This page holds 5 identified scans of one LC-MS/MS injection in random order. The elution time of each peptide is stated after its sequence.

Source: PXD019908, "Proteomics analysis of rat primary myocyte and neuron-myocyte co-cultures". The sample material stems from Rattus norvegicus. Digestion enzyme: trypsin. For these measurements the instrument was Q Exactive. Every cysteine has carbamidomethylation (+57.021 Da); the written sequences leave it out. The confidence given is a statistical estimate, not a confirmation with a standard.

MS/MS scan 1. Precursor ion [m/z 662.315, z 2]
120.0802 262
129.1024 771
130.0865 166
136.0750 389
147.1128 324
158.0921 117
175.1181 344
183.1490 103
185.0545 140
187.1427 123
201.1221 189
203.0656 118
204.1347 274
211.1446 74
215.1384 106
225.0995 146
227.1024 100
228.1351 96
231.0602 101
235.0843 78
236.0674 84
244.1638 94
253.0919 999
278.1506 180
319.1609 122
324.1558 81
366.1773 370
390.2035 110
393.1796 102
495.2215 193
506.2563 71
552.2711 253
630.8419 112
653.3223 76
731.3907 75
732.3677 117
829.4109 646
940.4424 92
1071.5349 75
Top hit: DHLEPPEIDMK
Confidence in the match: 99%
Not ruled out: none
What each peak is: y_1-H2O (129.1024) | y_1-NH3 (130.0865) | y_1 (147.1128) | a_2 (225.0995) | int(EP) (227.1024) | b_2-H2O (235.0843) | b_2 (253.0919) | y_2 (278.1506) | int(EPP) (324.1558) | b_3 (366.1773) | y_3 (393.1796) | b_4 (495.2215) | y_4 (506.2563) | y_6 (732.3677) | y_7 (829.4109) | y_8-H2O (940.4424) | y_9 (1071.5349)
RT (min): 65.1

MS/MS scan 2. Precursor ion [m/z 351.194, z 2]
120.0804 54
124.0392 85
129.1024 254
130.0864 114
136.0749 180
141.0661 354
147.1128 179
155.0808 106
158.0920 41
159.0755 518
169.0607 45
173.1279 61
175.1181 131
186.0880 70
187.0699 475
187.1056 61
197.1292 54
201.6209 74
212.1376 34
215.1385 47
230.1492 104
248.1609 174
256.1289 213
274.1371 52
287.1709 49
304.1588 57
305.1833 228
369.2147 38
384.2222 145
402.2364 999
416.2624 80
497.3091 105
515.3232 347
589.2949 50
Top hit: GELPGTK
Confidence in the match: 99%
Not ruled out: none
What each peak is: y_1-H2O (129.1024) | y_1-NH3 (130.0864) | y_1 (147.1128) | int(PG) (155.0808) | a_2 (159.0755) | b_2-H2O (169.0607) | b_2 (187.0699) | y_4 2+ (201.6209) | y_2-H2O (230.1492) | y_2 (248.1609) | int(PGT) (256.1289) | y_3-H2O (287.1709) | y_3 (305.1833) | int(LPGT) (369.2147) | y_4-H2O (384.2222) | y_4 (402.2364) | y_5-H2O (497.3091) | y_5 (515.3232)
RT (min): 35.0

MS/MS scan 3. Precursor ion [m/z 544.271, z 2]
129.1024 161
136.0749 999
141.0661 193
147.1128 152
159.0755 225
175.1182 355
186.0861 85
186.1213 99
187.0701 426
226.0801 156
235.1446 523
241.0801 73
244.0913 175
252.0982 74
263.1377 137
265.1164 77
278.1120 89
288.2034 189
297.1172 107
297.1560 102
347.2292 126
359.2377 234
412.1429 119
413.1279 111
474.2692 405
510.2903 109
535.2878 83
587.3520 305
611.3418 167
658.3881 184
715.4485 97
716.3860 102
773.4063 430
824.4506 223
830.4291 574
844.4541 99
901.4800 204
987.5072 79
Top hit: ADAGGELDLAR
Confidence in the match: 99%
Not ruled out: none
What each peak is: a_2 (159.0755) | y_1 (175.1182) | int(AGG) (186.0861) | b_2 (187.0701) | int(DAG) (244.0913) | b_4-H2O (297.1172) | y_3 (359.2377) | y_4 (474.2692) | y_5 (587.3520) | y_6 (716.3860) | y_7 (773.4063) | y_8 (830.4291) | y_9 (901.4800)
RT (min): 55.7

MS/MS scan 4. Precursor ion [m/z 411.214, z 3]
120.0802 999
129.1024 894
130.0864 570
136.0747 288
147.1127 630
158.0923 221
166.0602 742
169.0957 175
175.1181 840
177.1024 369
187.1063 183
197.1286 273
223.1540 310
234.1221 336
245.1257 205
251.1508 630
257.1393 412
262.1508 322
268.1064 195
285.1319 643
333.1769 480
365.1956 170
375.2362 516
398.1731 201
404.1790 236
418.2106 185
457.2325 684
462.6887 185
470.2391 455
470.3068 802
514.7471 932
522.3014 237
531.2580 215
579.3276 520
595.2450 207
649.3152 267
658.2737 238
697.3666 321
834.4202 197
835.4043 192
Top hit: IHFHNLHGEK
Confidence in the match: 99%
Not ruled out: none
What each peak is: imm(F) (120.0802) | y_1-H2O (129.1024) | y_1-NH3 (130.0864) | y_1 (147.1127) | a_2 (223.1540) | b_2 (251.1508) | y_3 (333.1769) | int(HNL) (365.1956) | y_4 (470.2391) | b_5 (649.3152) | y_6 (697.3666) | y_7 (834.4202)
RT (min): 33.7

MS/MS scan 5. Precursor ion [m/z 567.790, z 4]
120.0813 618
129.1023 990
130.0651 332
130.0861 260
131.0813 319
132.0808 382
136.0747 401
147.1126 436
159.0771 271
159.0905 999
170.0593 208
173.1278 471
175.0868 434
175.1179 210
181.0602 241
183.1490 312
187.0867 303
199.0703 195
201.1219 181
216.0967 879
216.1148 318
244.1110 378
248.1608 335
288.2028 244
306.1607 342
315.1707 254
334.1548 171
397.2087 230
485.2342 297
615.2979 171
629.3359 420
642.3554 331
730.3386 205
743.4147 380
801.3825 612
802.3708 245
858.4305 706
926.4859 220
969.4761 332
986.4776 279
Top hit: SQVKPIADSLGWQDTGSHITK
Confidence in the match: 90%
Not ruled out: none
What each peak is: y_1-H2O (129.1023) | y_1-NH3 (130.0861) | int(TG-CO) (131.0813) | y_1 (147.1126) | int(TG) (159.0771) | imm(W) (159.0905) | int(SL-CO) (173.1278) | b_2-NH3 (199.0703) | int(SL) (201.1219) | b_2 (216.0967) | y_2 (248.1608) | b_3 (315.1707) | int(PIAD) (397.2087) | y_9-NH3 2+ (485.2342) | y_11 2+ (615.2979) | y_6 (642.3554) | y_7 (743.4147) | y_8 (858.4305) | b_9 (926.4859) | y_9-NH3 (969.4761) | y_9 (986.4776)
RT (min): 68.1